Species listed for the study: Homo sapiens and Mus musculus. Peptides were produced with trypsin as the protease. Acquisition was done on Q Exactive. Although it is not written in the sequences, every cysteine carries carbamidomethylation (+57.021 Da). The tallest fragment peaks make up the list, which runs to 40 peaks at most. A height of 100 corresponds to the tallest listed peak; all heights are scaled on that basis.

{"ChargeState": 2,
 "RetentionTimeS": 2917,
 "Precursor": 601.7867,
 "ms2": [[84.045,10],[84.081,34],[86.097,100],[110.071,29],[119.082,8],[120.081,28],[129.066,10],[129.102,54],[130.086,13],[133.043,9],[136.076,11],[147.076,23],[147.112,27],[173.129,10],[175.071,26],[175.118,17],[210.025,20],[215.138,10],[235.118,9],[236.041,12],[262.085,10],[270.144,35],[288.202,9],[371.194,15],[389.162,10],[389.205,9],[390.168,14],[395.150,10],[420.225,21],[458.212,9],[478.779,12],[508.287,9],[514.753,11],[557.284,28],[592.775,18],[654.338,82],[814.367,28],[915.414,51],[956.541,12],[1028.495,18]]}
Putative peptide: SSLTCPHCLK
Reliability: 99%
Mods: only the fixed ones; Calculated monoisotopic mass: 1201.5584 Da; Error: +0.4 ppm; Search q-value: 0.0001; Measured neutral mass: 1201.559 Da; Order not shown by the fragments: C8-L9
Peak labels: 86.097 [imm L/I] | 654.338 [y5] | 129.102 [y1-H2O] | 915.414 [y7] | 270.144 [b3-H2O] | 84.081 [imm K-NH3] | 110.071 [imm H] | 814.367 [y6] | 557.284 [y4] | 147.112 [y1] | 175.071 [b2] | 147.076 [a2] | 420.225 [y3] | 592.775 [parent-H2O^2] | 1028.495 [y8] | 371.194 [b4-H2O] | 130.086 [y1-NH3] | 514.753 [y8^2] | 215.138 [int LT] | 262.085 [int TC] | 395.150 [int CPH] | 133.043 [imm C(cam)] | 458.212 [y7^2] | 389.205 [b4] | 235.118 [int PH]